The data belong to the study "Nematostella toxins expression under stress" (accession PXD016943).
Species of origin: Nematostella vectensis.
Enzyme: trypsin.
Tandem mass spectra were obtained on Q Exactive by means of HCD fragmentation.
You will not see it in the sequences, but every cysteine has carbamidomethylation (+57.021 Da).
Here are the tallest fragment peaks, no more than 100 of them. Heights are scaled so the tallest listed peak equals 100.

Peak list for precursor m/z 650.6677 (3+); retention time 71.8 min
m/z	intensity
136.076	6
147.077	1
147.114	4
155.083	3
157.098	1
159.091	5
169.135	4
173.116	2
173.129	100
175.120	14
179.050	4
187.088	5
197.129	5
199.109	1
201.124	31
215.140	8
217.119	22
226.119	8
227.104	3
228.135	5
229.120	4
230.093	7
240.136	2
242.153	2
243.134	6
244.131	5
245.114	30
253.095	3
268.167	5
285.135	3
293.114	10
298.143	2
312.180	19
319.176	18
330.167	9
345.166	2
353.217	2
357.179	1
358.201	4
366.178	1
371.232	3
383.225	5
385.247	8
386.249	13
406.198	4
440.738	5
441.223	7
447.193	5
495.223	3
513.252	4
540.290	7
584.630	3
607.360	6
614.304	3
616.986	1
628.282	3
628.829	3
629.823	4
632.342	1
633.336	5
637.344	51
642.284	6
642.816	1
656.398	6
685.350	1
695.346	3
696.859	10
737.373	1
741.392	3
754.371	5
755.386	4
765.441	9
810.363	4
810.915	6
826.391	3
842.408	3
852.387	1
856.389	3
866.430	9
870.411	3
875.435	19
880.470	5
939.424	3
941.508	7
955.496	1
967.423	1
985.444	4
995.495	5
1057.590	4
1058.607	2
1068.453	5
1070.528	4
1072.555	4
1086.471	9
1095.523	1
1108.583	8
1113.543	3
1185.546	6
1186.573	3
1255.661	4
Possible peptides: {"TVELDHFLDDKPVEHR": "99%"}
PTMs: none | Error: +8.7 ppm | Matched intensity: 60% | Cleavages seen: 15 of 15 | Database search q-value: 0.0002 | Species: Nematostella vectensis | Order not fixed by the main ion series: none
Interpreted peaks:
- 169.135: int PV-CO
- 173.129: a2
- 175.120: y1
- 197.129: int PV
- 201.124: b2
- 215.140: int EL-CO
- 229.120: int VE
- 243.134: int EL
- 244.131: int DK
- 253.095: int DH
- 285.135: int HF
- 312.180: y2
- 319.176: y5^2+
- 330.167: b3
- 366.178: int LDH
- 383.225: y6^2+
- 440.738: y7^2+
- 441.223: y3
- 495.223: int ELDH
- 513.252: int LDHF
- 540.290: y4
- 616.986: y15^3+
- 637.344: y5
- 695.346: b6
- 696.859: y11^2+
- 754.371: y12^2+
- 755.386: b13^2+
- 765.441: y6
- 810.915: y13^2+
- 842.408: b7
- 866.430: y14-H2O^2+
- 875.435: y14^2+
- 880.470: y7
- 955.496: b8
- 995.495: y8
- 1070.528: b9
- 1108.583: y9
- 1185.546: b10
- 1255.661: y10